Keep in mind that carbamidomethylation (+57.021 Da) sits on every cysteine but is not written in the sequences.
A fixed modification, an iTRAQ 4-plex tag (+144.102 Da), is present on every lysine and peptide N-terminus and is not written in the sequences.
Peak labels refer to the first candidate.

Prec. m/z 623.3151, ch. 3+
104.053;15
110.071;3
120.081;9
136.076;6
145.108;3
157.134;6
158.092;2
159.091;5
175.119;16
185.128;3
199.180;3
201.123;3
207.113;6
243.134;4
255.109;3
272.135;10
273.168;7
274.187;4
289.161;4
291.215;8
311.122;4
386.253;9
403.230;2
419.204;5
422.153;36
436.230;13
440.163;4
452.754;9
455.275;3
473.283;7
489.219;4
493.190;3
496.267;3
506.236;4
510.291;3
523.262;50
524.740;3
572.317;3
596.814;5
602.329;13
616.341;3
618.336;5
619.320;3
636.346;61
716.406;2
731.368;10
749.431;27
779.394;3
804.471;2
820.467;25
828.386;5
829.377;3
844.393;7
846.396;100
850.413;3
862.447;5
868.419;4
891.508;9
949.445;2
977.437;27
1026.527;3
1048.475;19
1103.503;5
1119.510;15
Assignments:
175.12  y1 +R
289.16  y2 +N
436.23  y3 +F
523.26  y4 +S
636.35  y5 +L
749.43  y6 +I
820.47  y7 +A
891.51  y8 +A
273.17  b1 +Q
386.25  b2 +L
473.28  b3 +S
602.33  b4 +E
731.37  b5 +E
846.40  b6 +D
977.44  b7 +M
1048.48  b8 +A
1119.51  b9 +A
158.09  y1-17
272.14  y2-17
419.20  y3-17
506.24  y4-17
618.34  y5-18
619.32  y5-17
455.28  b3-18
828.39  b6-18
829.38  b6-17
949.45  a7
157.13  int(AI-28)
185.13  int(AI)
201.12  int(LS)
104.05  M immonium
120.08  F immonium
145.11  tag ion
Candidate peptides:
1. QLSEEDMAAILSFNR [99%]
Modified residues: only the fixed ones; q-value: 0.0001; Measured neutral mass: 1866.923 Da; Peptide ends: one end was not made by the enzyme

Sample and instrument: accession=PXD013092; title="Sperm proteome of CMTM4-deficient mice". The material is from Mus musculus. The sample: material: sperm; itraq mix: Cmtm4 knockout and wild type. Proteins were proteolysed with trypsin. Instrument used: Q Exactive.